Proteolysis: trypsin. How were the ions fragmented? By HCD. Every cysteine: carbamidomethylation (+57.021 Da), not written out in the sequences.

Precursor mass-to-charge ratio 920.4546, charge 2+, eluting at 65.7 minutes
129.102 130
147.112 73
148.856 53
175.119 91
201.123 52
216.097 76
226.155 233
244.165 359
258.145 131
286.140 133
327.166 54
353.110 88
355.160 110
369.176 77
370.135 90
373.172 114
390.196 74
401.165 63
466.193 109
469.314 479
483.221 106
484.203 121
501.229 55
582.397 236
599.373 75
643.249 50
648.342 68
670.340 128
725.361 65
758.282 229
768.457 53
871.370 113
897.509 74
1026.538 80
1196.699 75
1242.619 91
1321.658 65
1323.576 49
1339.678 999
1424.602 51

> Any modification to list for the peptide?
Yes, as follows: deamidation on N1.

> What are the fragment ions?
y1-H2O 129.102; y1 147.112; internal-LS 201.123; internal-SQ 216.097; y2-H2O 226.155; y2 244.165; a3 258.145; b3 286.140; b4-H2O 355.160; b4 373.172; y4 469.314; b5-H2O 483.221; b5-NH3 484.203; b5 501.229; y5 582.397; y12++ 670.340; y13-H2O++ 725.361; y7 768.457; y8 897.509; y9 1026.538; y11 1242.619; y12-H2O 1321.658; y12 1339.678

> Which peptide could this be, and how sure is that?
#1 N(deam)GLSQPSEEEADIPKPK | 95%

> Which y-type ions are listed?
y1, y2, y4, y5, y7, y8, y9, y11 and y12.

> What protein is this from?
Nucleolar RNA helicase 2 (Ddx21, Q9JIK5), residues 149 to 165.